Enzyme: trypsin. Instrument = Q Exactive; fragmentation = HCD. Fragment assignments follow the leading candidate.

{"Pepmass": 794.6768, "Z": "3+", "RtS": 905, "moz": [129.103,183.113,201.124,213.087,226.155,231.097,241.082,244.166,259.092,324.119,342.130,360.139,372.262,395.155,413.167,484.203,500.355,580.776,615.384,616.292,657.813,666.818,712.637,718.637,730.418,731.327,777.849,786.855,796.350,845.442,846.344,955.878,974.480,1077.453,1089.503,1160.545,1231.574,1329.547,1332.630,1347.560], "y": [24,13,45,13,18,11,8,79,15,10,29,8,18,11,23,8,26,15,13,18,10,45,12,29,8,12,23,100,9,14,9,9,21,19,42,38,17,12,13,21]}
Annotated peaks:
- y2, 244.166
- y3, 372.262
- y4, 500.355
- y5, 615.384
- y7, 845.442
- y8, 974.480
- y9, 1089.503
- y10, 1160.545
- y10++, 580.776
- y11, 1231.574
- y11++, 616.292
- y12, 1332.630
- y12++, 666.818
- y19++, 1077.453
- y19+++, 718.637
- y1-H2O, 129.103
- y2-H2O, 226.155
- y12-H2O++, 657.813
- a2, 201.124
- PD internal, 213.087
- ET internal, 231.097
- EE-H2O internal, 241.082
- EE internal, 259.092
- PDE-H2O internal, 324.119
- PDE internal, 342.130
Candidates:
1. EVPDEEAEETAADEDDDKKPK, carrying a sodium ion in place of a proton (+21.982 Da) at an undetermined site, very likely
Measured neutral mass: 2381.009 Da